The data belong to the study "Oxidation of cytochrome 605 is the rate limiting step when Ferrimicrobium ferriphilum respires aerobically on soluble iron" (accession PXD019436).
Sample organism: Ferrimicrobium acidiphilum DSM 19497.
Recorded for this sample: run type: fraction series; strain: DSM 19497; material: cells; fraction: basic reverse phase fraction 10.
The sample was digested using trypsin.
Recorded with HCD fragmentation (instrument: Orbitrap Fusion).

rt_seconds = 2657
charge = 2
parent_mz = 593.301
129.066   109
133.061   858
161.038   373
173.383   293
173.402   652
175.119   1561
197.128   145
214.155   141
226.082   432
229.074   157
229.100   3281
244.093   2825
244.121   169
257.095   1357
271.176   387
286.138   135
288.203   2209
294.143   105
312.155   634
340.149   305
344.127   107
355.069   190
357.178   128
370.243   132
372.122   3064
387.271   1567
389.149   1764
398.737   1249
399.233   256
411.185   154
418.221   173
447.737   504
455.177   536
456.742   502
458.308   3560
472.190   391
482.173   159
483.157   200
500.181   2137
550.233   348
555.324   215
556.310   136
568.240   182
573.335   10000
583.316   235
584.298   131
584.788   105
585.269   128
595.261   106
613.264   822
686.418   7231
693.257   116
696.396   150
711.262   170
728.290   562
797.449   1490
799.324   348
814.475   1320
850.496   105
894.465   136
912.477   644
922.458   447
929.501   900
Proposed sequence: C(+39.99)IDQLDAVIR, moderate
Assigned peaks:
  573.335 y5
  686.418 y6
  458.308 y4
  229.100 a2
  372.122 b3
  244.093 int(DQ)
  288.203 y2
  500.181 b4
  387.271 y3
  175.119 y1
  797.449 y7-NH3
  257.095 b2
  814.475 y7
  398.737 y7-H2O^2+
  929.501 y8
  613.264 b5
  912.477 y8-NH3
  728.290 b6
  456.742 y8-NH3^2+
  271.176 y2-NH3
  799.324 b7
  399.233 y7-NH3^2+
  555.324 y5-H2O
  483.157 b4-NH3
  711.262 b6-NH3
  482.173 b4-H2O
  556.310 y5-NH3
  286.138 int(DAV)
  370.243 y3-NH3
  584.298 prec-H2O^2+
  585.269 a5
  357.178 int(IDQ)
  344.127 a3
  584.788 prec-NH3^2+